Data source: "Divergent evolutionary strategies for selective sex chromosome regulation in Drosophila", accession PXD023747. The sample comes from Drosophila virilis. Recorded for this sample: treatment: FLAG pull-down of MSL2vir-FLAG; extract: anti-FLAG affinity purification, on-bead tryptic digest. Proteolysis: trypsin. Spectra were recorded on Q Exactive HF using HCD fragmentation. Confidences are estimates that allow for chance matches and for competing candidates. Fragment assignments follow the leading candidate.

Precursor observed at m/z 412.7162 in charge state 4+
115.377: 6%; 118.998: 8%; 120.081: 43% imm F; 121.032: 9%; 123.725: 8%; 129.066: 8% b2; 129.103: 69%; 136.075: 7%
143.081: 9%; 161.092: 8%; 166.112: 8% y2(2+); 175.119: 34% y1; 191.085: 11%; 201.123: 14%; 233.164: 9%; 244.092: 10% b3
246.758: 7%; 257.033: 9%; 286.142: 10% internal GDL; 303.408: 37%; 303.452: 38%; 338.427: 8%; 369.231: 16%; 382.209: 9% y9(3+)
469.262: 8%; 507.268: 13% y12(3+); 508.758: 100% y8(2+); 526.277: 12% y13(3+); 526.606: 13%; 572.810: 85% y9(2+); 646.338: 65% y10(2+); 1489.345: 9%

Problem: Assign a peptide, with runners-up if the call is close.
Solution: AGDLFKAQLDEERR
How sure: 99%

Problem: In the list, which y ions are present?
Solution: y1, y2, y8, y9, y10, y12 and y13.

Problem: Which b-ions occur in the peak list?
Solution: b2 and b3.

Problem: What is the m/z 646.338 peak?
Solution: m/z 646.338 is identified as y10(2+), representing the last 10 residues (FKAQLDEERR), charge 2+.

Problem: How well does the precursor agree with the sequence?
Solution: By calculation the m/z is 412.7167, which means an error of -1.2 ppm.